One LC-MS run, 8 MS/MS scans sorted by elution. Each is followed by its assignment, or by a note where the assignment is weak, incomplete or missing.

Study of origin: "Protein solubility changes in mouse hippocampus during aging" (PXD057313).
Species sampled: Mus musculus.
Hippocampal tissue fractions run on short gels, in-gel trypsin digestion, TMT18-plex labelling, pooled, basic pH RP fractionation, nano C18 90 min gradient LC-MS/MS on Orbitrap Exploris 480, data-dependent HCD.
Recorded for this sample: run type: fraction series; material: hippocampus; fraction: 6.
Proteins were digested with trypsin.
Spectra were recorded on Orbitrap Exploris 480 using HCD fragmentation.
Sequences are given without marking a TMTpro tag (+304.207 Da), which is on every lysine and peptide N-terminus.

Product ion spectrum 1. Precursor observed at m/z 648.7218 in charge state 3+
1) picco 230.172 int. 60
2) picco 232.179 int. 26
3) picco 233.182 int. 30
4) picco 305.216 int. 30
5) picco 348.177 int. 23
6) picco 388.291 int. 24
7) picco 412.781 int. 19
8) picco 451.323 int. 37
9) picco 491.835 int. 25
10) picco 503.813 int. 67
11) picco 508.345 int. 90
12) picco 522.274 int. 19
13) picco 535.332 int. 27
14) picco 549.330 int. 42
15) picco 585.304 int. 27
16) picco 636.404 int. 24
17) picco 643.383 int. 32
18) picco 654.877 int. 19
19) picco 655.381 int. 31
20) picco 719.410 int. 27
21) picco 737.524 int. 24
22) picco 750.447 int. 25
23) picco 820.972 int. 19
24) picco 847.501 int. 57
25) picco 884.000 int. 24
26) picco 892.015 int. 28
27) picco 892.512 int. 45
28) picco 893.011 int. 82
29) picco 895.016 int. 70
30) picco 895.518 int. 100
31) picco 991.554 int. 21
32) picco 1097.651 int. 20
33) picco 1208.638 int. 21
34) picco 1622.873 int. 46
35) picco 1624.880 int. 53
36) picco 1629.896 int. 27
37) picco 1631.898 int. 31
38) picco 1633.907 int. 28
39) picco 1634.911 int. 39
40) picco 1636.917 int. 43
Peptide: KSEGSPNQGK
ID confidence: very high
Competing matches: nothing close
Ions assigned: 305.216: whole tag, 412.781: b2^2, 451.323: y1, 508.345: y2, 549.330: b5^2, 636.404: y3, 654.877: b7^2, 655.381: b7^2 iso1, 737.524: b1, 750.447: y4, 847.501: y5, 991.554: y7, 1097.651: b5

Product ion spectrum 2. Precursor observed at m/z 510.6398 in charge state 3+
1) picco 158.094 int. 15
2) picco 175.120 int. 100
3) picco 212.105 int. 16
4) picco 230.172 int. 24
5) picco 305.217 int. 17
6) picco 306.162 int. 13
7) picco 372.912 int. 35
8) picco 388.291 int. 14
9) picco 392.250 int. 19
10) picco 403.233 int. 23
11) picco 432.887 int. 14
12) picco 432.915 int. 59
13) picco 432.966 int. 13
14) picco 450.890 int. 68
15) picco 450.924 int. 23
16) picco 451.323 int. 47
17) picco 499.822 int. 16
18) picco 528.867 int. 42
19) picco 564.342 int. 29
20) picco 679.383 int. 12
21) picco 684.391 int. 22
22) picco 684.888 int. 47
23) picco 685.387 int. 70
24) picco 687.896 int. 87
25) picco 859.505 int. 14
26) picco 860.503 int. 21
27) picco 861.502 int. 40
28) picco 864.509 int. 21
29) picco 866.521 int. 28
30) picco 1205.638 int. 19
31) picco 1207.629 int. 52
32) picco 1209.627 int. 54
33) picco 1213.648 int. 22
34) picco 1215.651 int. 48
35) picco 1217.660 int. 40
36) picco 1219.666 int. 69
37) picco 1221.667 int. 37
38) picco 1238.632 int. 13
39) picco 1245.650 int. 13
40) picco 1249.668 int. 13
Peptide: FKNELDR
ID confidence: very low
Competing matches: FKNEVER, very low
The fragments do not clearly separate these candidates.
Ions assigned for the leading candidate: 158.094: y1-NH3, 175.120: y1, 305.217: whole tag, 403.233: y3, 499.822: b3^2, 564.342: b4^2

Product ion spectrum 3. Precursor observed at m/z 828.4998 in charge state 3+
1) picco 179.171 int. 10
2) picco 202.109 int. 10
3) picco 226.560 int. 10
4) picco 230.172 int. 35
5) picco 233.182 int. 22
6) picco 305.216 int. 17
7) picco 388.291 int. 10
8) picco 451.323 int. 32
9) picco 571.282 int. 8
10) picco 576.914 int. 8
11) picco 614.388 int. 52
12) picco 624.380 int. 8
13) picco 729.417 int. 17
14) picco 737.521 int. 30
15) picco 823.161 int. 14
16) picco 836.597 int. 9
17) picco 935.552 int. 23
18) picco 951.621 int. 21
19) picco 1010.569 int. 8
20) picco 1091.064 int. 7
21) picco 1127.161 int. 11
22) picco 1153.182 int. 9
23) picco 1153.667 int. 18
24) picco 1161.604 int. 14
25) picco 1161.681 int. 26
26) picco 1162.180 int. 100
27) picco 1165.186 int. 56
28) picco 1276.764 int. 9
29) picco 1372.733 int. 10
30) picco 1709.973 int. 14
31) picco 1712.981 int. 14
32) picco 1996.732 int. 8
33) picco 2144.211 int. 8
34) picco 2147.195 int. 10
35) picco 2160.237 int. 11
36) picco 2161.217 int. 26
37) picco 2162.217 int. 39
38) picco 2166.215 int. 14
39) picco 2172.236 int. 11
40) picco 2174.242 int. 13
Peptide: KVDEQNKDYK
ID confidence: high
Competing matches: nothing close
Ions assigned: 305.216: whole tag, 451.323: y1, 614.388: y2, 729.417: y3, 737.521: b1, 836.597: b2, 935.552: b8^2, 951.621: b3

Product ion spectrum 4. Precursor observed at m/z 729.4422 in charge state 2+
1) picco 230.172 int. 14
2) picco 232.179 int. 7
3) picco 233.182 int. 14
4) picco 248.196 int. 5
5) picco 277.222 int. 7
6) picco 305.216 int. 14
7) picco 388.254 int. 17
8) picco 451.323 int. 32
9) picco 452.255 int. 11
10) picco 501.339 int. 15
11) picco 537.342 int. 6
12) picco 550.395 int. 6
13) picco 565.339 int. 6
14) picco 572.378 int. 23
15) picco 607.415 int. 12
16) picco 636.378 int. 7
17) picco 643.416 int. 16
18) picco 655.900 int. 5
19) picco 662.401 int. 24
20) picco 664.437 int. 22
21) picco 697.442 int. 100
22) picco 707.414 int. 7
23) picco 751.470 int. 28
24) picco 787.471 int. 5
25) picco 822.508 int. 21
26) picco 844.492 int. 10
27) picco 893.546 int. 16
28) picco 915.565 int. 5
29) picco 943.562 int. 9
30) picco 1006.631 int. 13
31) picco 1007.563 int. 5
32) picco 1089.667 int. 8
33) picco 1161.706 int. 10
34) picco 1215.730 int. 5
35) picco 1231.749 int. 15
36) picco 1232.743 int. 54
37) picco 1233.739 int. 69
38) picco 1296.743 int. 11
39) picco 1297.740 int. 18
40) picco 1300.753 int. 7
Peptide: M(ox)LAASGGVK
ID confidence: very high
Competing matches: nothing close
Ions assigned: 305.216: whole tag, 451.323: y1, 452.255: b1, 501.339: b2-CH4SO, 537.342: a2, 550.395: y2, 565.339: b2, 572.378: b3-CH4SO, 607.415: y3, 636.378: b3, 643.416: b4-CH4SO, 664.437: y4, 697.442: precursor-CH4SO^2, 707.414: b4, 751.470: y5, 787.471: b6-CH4SO, 822.508: y6, 844.492: b7-CH4SO, 893.546: y7, 943.562: b8-CH4SO, 1006.631: y8, 1007.563: b8

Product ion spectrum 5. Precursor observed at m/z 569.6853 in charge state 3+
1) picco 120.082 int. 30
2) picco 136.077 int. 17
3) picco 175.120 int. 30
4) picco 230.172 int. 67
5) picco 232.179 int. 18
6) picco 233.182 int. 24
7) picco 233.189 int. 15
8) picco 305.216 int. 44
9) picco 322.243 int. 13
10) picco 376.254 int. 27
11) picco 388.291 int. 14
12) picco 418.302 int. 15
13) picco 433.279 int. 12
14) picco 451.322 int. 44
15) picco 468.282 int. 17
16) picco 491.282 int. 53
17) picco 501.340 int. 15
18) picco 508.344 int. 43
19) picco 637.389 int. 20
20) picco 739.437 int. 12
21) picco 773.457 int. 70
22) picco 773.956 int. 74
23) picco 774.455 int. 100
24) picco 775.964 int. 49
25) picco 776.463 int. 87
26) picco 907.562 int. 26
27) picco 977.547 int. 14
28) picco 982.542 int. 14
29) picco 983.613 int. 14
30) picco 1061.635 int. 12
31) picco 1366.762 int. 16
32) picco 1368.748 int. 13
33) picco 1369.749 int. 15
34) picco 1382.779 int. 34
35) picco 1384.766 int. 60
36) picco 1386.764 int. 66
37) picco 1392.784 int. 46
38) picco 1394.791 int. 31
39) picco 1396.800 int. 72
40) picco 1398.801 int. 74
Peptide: ADFKEGK
ID confidence: high
Competing matches: nothing close
Ions assigned: 120.082: Imm-F, 305.216: whole tag, 376.254: b1, 451.322: y1, 491.282: b2, 508.344: y2, 637.389: y3

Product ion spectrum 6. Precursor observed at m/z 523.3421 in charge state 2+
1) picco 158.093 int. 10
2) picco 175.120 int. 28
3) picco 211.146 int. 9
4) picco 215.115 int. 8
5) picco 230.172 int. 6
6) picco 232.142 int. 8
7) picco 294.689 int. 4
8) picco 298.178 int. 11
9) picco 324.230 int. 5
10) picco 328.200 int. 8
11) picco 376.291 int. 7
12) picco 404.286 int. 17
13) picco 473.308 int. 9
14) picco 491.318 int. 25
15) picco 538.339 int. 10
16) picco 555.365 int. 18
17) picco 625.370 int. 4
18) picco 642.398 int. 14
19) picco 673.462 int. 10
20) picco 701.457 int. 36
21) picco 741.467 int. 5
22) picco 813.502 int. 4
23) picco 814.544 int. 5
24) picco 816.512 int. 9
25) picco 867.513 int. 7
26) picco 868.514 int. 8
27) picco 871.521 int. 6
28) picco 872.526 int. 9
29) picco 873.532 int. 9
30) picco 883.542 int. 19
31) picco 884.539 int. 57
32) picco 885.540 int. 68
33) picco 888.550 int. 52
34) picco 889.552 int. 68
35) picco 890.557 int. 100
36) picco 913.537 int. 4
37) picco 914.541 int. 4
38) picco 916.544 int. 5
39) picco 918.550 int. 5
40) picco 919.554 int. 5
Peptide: VSPLIGR
ID confidence: very high
Competing matches: nothing close
Ions assigned: 158.093: y1-NH3, 175.120: y1, 215.115: y2-NH3, 232.142: y2, 298.178: SPL internal, 324.230: PLI internal, 328.200: y3-NH3, 376.291: a1, 404.286: b1, 473.308: b2-H2O, 491.318: b2, 538.339: y5-NH3, 555.365: y5, 625.370: y6-NH3, 642.398: y6, 673.462: a4, 701.457: b4, 814.544: b5

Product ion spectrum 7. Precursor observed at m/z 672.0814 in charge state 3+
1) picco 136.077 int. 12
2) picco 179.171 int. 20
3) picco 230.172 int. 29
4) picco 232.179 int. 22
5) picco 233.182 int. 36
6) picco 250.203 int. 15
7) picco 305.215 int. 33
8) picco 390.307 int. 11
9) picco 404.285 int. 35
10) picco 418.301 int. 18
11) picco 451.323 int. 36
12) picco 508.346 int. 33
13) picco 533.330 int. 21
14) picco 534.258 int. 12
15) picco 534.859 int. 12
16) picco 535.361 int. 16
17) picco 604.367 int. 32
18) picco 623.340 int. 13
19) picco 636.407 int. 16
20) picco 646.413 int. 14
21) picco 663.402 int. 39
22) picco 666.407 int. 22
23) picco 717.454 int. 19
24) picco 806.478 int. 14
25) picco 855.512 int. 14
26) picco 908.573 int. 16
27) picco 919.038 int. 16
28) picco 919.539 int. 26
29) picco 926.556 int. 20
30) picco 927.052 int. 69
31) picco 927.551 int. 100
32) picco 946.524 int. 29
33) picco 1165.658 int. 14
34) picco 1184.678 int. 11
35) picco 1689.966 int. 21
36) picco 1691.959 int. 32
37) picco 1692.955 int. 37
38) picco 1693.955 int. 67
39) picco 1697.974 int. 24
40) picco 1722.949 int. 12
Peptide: VEALNDKQGK
ID confidence: very high
Competing matches: nothing close
Ions assigned: 305.215: whole tag, 404.285: b1, 451.323: y1, 508.346: y2, 533.330: b2, 534.859: y4^2, 535.361: y4^2 iso1, 604.367: b3, 636.407: y3, 666.407: precursor-NH3^3, 717.454: b4, 946.524: b6

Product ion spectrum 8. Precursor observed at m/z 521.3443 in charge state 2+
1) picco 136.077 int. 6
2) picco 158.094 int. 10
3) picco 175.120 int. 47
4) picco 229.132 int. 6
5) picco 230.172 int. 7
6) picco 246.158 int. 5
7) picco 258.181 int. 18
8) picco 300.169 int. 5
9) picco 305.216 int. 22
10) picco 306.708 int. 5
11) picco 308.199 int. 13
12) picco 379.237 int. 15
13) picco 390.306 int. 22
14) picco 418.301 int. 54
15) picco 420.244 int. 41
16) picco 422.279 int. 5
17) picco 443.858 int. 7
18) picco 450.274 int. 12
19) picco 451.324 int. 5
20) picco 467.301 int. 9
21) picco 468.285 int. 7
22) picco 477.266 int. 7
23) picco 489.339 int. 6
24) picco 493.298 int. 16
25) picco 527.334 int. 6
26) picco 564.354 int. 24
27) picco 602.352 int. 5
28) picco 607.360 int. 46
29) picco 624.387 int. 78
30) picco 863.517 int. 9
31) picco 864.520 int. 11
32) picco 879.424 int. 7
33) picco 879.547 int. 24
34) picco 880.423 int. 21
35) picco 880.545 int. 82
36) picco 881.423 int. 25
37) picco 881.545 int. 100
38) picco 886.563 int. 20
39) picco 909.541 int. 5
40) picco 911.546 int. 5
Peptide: IPPIAAR
ID confidence: moderate
Competing matches: nothing close
Ions assigned: 158.094: y1-NH3, 175.120: y1, 229.132: y2-NH3, 246.158: y2, 300.169: y3-NH3, 305.216: whole tag, 308.199: PPI internal, 379.237: PPIA internal, 390.306: a1, 418.301: b1, 450.274: PPIAA internal, 527.334: y5, 607.360: y6-NH3, 624.387: y6